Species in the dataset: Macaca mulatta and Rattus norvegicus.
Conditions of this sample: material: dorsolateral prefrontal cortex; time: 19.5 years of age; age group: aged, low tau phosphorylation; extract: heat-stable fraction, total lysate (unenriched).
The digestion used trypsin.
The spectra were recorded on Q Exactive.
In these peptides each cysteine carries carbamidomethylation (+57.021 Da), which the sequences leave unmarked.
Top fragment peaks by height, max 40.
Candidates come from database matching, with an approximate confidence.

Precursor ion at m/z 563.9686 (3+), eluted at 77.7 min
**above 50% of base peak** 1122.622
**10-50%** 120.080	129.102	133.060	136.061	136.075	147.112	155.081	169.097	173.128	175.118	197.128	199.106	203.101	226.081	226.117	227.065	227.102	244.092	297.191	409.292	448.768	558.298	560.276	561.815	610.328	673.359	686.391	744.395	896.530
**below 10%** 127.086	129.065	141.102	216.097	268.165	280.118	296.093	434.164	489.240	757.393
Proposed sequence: DQGPAVPEPLKTQGPR
Probability correct: 90%
Precursor error: -0.4 ppm; Cleavages seen: 6 of 15; Precursor neutral mass: 1688.884 Da
Peaks accounted for: y1 at 175.12 | y5 at 558.30 | y6 at 686.39 | y8 at 896.53 | y8++ at 448.77 | y10 at 1122.62 | y10++ at 561.82 | b2 at 244.09 | b2-H2O at 226.08 | b2-NH3 at 227.07 | a2 at 216.10 | internal GPA at 226.12 | internal PAV at 268.17